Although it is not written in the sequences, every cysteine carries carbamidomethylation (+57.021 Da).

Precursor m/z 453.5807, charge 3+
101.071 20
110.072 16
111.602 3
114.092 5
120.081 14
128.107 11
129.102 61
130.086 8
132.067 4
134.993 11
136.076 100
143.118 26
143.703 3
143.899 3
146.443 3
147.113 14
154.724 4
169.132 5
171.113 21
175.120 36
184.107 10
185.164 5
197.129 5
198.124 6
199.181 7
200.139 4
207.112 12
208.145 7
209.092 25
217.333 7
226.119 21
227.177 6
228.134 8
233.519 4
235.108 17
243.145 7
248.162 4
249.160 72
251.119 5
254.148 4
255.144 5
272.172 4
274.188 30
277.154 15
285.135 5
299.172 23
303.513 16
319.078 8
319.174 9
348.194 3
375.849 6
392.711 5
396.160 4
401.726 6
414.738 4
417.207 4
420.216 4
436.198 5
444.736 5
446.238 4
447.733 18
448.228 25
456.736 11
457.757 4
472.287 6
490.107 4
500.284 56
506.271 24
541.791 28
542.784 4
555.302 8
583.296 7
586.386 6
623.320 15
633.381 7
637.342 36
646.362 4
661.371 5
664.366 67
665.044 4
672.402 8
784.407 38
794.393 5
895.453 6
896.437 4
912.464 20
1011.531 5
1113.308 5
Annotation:
| m/z | ion |
|---|---|
| 175.120 | y1 +R |
| 274.188 | y2 +V |
| 500.284 | y4 +PE |
| 637.342 | y5 +H |
| 319.174 | y5++ |
| 784.407 | y6 +F |
| 392.711 | y6++ |
| 912.464 | y7 +Q |
| 456.736 | y7++ |
| 1011.531 | y8 +V |
| 506.271 | y8++ |
| 541.791 | y9++ +A |
| 623.320 | y10++ +Y |
| 277.154 | b2 +LY |
| 348.194 | b3 +A |
| 895.453 | y7-NH3 |
| 447.733 | y7-H2O++ |
| 448.228 | y7-NH3++ |
| 249.160 | a2 |
| 143.118 | int(AV-CO) |
| 171.113 | int(AV) |
| 200.139 | int(VQ-CO) |
| 207.112 | int(YA-CO) |
| 228.134 | int(VQ) |
| 235.108 | int(YA) |
| 285.135 | int(FH) |
| 299.172 | int(AVQ) |
| 446.238 | int(AVQF) |
| 101.071 | imm(Q) |
| 110.072 | imm(H) |
| 120.081 | imm(F) |
| 136.076 | imm(Y) |
Assignment: LYAVQFHPEVR
Match confidence: 99%
Other candidates: none in contention
PTMs: none
Elemental formula: C64H95N17O16
Intensity explained: 60%
Bonds covered: 9 of 10
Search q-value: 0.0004
Protein match: GMP synthase [glutamine-hydrolyzing] (guaA, A0ABT6TQW2)
Position in protein: 162-172
Order not shown by the fragments: P8-E9

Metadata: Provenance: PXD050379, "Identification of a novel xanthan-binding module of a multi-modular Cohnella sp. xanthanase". This one is from Cohnella sp. Recorded for this sample: strain: 56 VKM B-36720; genome: JAZDQE000000000; material: culture supernatant (secretome); extract: in-gel tryptic digest. Proteolysis: trypsin. Recorded with HCD fragmentation (instrument: Q Exactive HF).